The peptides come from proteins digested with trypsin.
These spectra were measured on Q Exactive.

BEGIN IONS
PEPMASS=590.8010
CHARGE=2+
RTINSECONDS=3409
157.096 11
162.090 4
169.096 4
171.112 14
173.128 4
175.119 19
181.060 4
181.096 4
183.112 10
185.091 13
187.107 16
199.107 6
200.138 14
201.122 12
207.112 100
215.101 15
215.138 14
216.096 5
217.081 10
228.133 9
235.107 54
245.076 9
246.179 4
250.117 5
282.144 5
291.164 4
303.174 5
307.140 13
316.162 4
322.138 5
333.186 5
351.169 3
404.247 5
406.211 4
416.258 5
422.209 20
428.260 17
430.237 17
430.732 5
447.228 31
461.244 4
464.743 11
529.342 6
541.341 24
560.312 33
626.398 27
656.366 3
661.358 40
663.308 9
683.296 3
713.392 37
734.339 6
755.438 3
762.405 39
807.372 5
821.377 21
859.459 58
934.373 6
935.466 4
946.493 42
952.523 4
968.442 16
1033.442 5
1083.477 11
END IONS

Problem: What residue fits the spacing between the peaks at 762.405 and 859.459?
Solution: Difference 97.054, in line with proline (P) (residue mass 97.053).

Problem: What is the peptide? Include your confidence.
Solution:
1) SFSPTTINTGR (near certain, 99%)

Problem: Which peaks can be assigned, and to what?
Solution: {"y1": 175.12, "y3": 333.19, "y4": 447.23, "y5": 560.31, "y6": 661.36, "y7": 762.41, "y8": 859.46, "y8++": 430.24, "y9": 946.49, "b2": 235.11, "b3": 322.14, "y3-NH3": 316.16, "y9-H2O++": 464.74, "a2": 207.11, "int(SP-CO)": 157.10, "int(PT-CO)": 171.11, "int(PT-H2O)": 181.10, "int(SP)": 185.09, "int(PT)": 199.11, "int(IN-CO)": 200.14, "int(TI)": 215.14, "int(NT)": 216.10, "int(IN)": 228.13}

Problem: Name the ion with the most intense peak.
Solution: The peak at m/z 207.112 is a2: the first 2 residues (SF), charge 1+, minus CO.

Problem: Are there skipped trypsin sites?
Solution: None were missed.

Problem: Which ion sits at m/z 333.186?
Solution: m/z 333.186 is due to y3, that is, the last 3 residues (TGR), charge 1+.